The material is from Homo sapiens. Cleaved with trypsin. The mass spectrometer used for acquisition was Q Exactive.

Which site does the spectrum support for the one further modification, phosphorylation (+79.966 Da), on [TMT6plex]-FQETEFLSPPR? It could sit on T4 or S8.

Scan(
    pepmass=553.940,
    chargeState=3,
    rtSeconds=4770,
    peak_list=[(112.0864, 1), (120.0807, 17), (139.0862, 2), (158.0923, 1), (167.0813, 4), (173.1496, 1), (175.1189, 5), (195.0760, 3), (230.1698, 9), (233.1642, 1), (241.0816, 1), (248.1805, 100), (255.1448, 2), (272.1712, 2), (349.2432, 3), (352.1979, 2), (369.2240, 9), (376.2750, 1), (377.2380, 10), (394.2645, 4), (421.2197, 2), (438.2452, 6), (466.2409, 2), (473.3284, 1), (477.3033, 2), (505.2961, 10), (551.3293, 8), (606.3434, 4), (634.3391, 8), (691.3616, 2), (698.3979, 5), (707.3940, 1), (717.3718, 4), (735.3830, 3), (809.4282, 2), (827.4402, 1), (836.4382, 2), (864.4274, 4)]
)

S8 fits b4 at 735.3830 and b5 at 864.4274; the alternative, T4, fails to. Position of the modification: S8. Written out: [TMT6plex]-FQETEFLS[Phospho]PPR.

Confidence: 99%
Labelled peaks: 112.0864 imm(R-NH3) | 120.0807 imm(F) | 158.0923 y1-NH3 | 175.1189 y1 | 230.1698 cleaved tag | 255.1448 y2-NH3 | 272.1712 y2 | 349.2432 a1 | 352.1979 y3-NH3 | 369.2240 y3 | 377.2380 b1 | 438.2452 y4-H3PO4 | 477.3033 a2 | 505.2961 b2 | 551.3293 y5-H3PO4 | 606.3434 a3 | 634.3391 b3 | 698.3979 y6-H3PO4 | 707.3940 a4 | 717.3718 b4-H2O | 735.3830 b4 | 827.4402 y7-H3PO4 | 836.4382 a5 | 864.4274 b5